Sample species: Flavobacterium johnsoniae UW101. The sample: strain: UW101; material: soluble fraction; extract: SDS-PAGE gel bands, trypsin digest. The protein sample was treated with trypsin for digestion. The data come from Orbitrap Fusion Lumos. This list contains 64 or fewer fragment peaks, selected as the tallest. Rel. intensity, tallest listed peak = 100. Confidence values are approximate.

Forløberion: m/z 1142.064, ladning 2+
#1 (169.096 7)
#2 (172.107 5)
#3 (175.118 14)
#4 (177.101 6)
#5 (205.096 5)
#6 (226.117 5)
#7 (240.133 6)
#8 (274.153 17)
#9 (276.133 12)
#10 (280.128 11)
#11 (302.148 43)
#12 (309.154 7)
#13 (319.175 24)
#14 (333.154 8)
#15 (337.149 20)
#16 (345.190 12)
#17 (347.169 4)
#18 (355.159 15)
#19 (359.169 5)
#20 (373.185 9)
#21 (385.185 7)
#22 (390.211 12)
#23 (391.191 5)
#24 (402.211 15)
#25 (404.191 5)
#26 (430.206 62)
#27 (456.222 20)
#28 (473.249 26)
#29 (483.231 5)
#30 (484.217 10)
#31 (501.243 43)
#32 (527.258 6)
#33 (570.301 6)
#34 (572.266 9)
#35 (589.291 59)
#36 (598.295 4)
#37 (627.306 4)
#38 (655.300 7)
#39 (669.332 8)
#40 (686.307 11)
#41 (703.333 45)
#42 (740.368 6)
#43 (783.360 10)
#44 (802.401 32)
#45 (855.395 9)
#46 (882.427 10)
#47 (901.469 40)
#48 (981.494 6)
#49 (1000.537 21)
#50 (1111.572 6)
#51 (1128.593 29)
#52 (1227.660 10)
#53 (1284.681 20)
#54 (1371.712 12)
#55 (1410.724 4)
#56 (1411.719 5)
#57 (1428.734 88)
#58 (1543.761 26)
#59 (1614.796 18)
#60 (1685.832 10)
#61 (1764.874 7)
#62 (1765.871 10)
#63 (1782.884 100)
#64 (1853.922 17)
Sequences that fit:
  PGFQAPAADGSGVQVVVNPTSER, 99%
Modifications: none | Chemical formula: C98H155N29O34 | Theoretical neutral mass: 2282.1291 Da | Share of listed intensity explained: 84% | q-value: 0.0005 | Protein: Aconitate hydratase A (Fjoh_1952, A5FII8) | Protein's organism: Flavobacterium johnsoniae | Precursor neutral mass: 2282.113 Da | Peptide ends: one end was not made by the enzyme | Residues the ladder does not order: P1-F3, P19-T20, S21-E22
Annotated peaks:
* 175.118 = y(1)
* 391.191 = y(3)
* 589.291 = y(5)
* 703.333 = y(6)
* 802.401 = y(7)
* 901.469 = y(8)
* 1000.537 = y(9)
* 1128.593 = y(10)
* 1227.660 = y(11)
* 1284.681 = y(12)
* 1371.712 = y(13)
* 1428.734 = y(14)
* 1543.761 = y(15)
* 1614.796 = y(16)
* 1685.832 = y(17)
* 1782.884 = y(18)
* 1853.922 = y(19)
* 302.148 = b(3)
* 430.206 = b(4)
* 501.243 = b(5)
* 598.295 = b(6)
* 669.332 = b(7)
* 740.368 = b(8)
* 855.395 = b(9)
* 373.185 = y(3)-H2O
* 572.266 = y(5)-NH3
* 686.307 = y(6)-NH3
* 1111.572 = y(10)-NH3
* 1410.724 = y(14)-H2O
* 1411.719 = y(14)-NH3
* 1764.874 = y(18)-H2O
* 1765.871 = y(18)-NH3
* 483.231 = b(5)-H2O
* 484.217 = b(5)-NH3
* 274.153 = a(3)
* 402.211 = a(4)
* 473.249 = a(5)
* 570.301 = a(6)
* 169.096 = int AP
* 177.101 = int GF-CO
* 205.096 = int GF
* 240.133 = int APA
* 276.133 = int FQ
* 333.154 = int GFQ
* 347.169 = int FQA
* 355.159 = int PAAD
* 404.191 = int GFQA